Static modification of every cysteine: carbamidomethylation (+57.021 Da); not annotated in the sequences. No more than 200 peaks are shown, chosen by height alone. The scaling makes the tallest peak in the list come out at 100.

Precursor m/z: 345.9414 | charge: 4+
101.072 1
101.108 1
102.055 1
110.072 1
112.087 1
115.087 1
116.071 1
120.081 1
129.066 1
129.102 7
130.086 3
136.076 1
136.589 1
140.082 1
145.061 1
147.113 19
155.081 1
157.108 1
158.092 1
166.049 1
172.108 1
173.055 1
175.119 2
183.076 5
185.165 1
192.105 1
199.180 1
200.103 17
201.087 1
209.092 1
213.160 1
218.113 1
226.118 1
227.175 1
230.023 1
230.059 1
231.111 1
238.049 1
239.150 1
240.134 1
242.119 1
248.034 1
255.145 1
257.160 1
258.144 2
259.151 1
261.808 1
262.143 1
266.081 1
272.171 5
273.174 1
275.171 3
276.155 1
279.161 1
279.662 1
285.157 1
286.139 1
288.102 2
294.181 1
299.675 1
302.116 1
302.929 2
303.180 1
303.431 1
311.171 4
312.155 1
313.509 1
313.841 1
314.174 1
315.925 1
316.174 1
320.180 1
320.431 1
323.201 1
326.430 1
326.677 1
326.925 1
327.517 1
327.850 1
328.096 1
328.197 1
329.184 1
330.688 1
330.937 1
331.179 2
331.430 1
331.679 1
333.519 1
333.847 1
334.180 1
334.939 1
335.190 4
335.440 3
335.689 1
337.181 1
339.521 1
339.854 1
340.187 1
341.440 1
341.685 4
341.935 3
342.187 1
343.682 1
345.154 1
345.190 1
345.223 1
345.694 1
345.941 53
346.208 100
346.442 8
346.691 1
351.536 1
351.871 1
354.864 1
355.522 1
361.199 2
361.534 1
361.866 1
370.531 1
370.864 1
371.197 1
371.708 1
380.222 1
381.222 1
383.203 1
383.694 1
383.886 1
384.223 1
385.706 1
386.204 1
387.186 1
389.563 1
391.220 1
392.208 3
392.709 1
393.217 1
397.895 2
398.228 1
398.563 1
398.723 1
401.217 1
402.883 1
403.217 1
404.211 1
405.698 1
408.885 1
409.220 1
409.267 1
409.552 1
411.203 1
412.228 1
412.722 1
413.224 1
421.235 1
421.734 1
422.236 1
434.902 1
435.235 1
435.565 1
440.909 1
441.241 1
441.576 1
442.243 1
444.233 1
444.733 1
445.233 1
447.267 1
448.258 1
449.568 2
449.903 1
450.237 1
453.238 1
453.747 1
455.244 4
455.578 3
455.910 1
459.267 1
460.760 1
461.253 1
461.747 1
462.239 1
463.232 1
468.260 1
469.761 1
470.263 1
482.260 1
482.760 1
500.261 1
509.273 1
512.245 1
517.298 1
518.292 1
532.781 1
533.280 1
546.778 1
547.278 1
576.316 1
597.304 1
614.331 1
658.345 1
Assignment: [Carbamyl]-ERLRPEREPR
Conf.: 0.70
Measured neutral mass: 1379.736 Da
Peak labels:
102.06	E immonium
112.09	R-NH3 immonium
136.59	y2²⁺
145.06	a1
157.11	y1-H2O
158.09	y1-NH3
173.06	b1
175.12	y1
192.11	y3-H2O²⁺
255.15	y2-NH3
261.81	y6³⁺
262.14	y6³⁺ isotope
272.17	y2
273.17	y2 isotope
279.16	y4²⁺
279.66	y4²⁺ isotope
299.68	b4²⁺
302.93	y9⁴⁺
303.18	y9⁴⁺ isotope
303.43	y9⁴⁺ 2nd isotope
313.84	y7³⁺
314.17	y7³⁺ isotope
327.52	b7³⁺
327.85	b7³⁺ isotope
341.44	p-H2O⁴⁺
341.69	p-NH3⁴⁺
341.94	p-NH3⁴⁺ isotope
342.19	p-NH3⁴⁺ 2nd isotope
343.68	y5²⁺
345.94	p⁴⁺
351.54	y8³⁺
351.87	y8³⁺ isotope
370.53	b8³⁺
370.86	b8³⁺ isotope
371.20	b8³⁺ 2nd isotope
383.20	y3-H2O
383.69	y6-NH3²⁺
392.21	y6²⁺
392.71	y6²⁺ isotope
401.22	y3
402.88	b9³⁺
403.22	b9³⁺ isotope
404.21	b6-NH3²⁺
412.72	b6²⁺
413.22	b6²⁺ isotope
461.25	y7-H2O²⁺
461.75	y7-NH3²⁺
482.26	b7-NH3²⁺
482.76	b7-NH3²⁺ isotope
518.29	y8-NH3²⁺
546.78	b8-NH3²⁺
547.28	b8-NH3²⁺ isotope

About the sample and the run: Sample organism: Homo sapiens. Sample details: strain: HEK293T; material: cells; genotype: FLAG-KAP1 overexpression. Enzyme: trypsin. Fragmentation: HCD; instrument: Q Exactive.